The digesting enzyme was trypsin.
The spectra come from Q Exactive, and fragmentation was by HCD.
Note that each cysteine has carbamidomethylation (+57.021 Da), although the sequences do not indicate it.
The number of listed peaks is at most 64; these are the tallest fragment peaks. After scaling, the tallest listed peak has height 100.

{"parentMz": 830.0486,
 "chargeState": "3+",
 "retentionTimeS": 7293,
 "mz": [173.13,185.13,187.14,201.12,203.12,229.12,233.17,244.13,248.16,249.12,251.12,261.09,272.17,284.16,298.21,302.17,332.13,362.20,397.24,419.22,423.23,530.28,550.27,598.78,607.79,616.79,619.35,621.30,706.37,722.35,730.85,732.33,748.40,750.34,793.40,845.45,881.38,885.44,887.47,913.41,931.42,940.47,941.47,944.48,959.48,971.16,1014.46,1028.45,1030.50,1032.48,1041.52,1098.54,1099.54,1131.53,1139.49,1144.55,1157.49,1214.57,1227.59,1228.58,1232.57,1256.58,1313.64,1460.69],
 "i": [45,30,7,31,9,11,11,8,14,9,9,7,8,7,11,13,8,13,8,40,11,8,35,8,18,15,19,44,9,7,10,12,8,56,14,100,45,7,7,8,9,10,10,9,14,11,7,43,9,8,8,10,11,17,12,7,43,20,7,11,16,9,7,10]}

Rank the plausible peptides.
SLTLDKWDGDTVEFMEAMGNTK
Conf.: 99%

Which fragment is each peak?
y7 at 750.34, a2 at 173.13, y8 at 881.38, y6 at 621.30, y10 at 1157.49, y9 at 1028.45, y4 at 419.22, y5 at 550.27, b2 at 201.12, b11-H2O at 1214.57, b11-H2O++ at 607.79, b10 at 1131.53, b11 at 1232.57, b11++ at 616.79, y2 at 248.16, b8 at 959.48, y3 at 362.20, b3 at 302.17, y7-H2O at 732.33, y10-H2O at 1139.49, internal LD at 229.12, b8-H2O at 941.47, b13 at 1460.69, b13++ at 730.85, internal DK at 244.13, b4-H2O at 397.24, internal MEA at 332.13, b5 at 530.28, internal ME at 261.09, b12-H2O at 1313.64, b3-H2O at 284.16

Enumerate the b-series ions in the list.
b2, b3, b5, b8, b10, b11 and b13.

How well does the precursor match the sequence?
The theoretical m/z is 830.0505, which gives an error of -2.3 ppm.

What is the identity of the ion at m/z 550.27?
m/z 550.27: y5, the last 5 residues (MGNTK), charge 1+.